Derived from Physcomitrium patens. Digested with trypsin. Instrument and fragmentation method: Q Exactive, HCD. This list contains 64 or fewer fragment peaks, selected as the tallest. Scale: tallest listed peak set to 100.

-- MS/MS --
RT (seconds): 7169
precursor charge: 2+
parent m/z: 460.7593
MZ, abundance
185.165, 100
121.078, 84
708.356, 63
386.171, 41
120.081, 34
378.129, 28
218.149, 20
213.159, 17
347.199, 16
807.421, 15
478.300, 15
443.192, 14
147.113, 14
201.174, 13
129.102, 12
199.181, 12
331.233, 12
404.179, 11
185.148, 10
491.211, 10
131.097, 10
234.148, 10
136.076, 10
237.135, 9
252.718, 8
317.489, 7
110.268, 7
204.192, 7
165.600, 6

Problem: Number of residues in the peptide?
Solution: A total of 8 residues.

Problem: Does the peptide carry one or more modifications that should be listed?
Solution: No, nothing to report.

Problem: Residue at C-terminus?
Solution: Lysine, written K.

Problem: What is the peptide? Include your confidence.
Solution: LVDDFLAK
Confidence: very strong, 99%

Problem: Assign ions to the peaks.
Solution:
y1	147.113
y2	218.149
y3	331.233
y4	478.300
y6	708.356
y7	807.421
b2	213.159
y1-H2O	129.102
a2	185.165
int(DDF)	378.129
int(DDFL)	491.211
immonium F	120.081

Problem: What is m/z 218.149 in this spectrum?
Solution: The ion y2 gives the peak at m/z 218.149; it corresponds to the last 2 residues (AK), charge 1+.

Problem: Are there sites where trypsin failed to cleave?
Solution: None were missed.

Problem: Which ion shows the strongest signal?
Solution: m/z 185.165 represents a2, namely the first 2 residues (LV), charge 1+, minus CO.